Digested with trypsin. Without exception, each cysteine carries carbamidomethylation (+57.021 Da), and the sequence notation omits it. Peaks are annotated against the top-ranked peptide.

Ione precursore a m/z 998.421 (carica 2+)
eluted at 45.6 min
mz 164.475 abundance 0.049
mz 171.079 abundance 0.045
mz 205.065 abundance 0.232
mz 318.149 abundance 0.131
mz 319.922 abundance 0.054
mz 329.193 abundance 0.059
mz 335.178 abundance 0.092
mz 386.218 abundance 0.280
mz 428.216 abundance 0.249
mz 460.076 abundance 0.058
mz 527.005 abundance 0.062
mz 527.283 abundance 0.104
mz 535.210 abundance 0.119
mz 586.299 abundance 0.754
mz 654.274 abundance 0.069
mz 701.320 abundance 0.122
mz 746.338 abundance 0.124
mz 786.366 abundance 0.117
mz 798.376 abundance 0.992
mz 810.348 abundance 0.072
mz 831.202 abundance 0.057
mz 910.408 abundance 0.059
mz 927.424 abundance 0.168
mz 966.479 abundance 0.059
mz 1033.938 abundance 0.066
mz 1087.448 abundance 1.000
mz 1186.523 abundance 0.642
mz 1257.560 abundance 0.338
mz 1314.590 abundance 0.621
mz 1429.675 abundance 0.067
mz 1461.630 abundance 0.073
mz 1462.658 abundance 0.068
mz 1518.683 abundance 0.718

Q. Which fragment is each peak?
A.
mz,ion
329.19,y3+ +PGR
386.22,y4+ +G
586.30,y6+ +AE
701.32,y7+ +N[+0.9840]
798.38,y8+ +P
927.42,y9+ +E
1087.45,y10+ +C
1186.52,y11+ +V
1257.56,y12+ +A
1314.59,y13+ +G
1461.63,y14+ +F
1518.68,y15+ +G
205.07,b2+ +GM[+15.9949]
318.15,b3+ +L
535.21,b5+ +CG
810.35,b8+ +FGA
910.41,y9-NH3+
746.34,b8-CH4SO+

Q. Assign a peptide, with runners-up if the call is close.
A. GM[+15.9949]LCGFGAVCEPN[+0.9840]AEGPGR
Confidence: 0.99